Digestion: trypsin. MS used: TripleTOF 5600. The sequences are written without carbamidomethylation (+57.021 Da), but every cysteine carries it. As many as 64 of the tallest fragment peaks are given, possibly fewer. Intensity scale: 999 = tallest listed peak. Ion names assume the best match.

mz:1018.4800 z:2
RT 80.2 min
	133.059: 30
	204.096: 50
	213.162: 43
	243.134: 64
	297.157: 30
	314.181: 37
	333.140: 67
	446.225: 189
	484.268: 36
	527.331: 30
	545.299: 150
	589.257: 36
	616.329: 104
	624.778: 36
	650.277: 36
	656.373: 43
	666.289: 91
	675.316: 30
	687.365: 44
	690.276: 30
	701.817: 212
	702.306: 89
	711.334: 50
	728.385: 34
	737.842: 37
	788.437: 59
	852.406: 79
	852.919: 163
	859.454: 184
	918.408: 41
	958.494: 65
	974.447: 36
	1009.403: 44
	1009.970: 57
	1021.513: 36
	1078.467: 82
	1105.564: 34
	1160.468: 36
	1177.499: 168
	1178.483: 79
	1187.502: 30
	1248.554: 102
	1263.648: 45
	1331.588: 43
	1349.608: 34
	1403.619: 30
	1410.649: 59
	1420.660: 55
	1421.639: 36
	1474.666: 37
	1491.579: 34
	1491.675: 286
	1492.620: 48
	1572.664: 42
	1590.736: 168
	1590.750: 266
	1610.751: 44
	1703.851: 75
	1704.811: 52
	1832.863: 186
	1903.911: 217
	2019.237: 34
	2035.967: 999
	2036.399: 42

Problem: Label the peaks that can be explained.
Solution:
133.059,y1 +N
204.096,y2 +A
333.140,y3 +E
446.225,y4 +L
545.299,y5 +V
616.329,y6 +A
687.365,y7 +A
859.454,y9 +AT
1590.750,y16
650.277,b7
1177.499,b12
1248.554,b13 +A
1349.608,b14 +T
1420.660,b15 +A
1491.675,b16 +A
1590.736,b17 +V
1703.851,b18 +L
1832.863,b19 +E
1903.911,b20 +A
1160.468,b12-NH3
1331.588,b14-H2O
1403.619,b15-NH3
1474.666,b16-NH3
1009.970,precursor-NH3 2+
2035.967,precursor
213.162,int. VL
243.134,int. LE

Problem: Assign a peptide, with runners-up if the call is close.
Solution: TASEGGFENNAVATAAVLEAN, probability 99%

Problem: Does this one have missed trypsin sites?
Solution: No.

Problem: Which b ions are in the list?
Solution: b7, b12, b13, b14, b15, b16, b17, b18, b19 and b20.

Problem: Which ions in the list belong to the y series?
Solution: y1, y2, y3, y4, y5, y6, y7, y9 and y16.

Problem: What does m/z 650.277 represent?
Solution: The annotation at m/z 650.277 is b7, which stands for the first 7 residues (TASEGGF), charge 1+.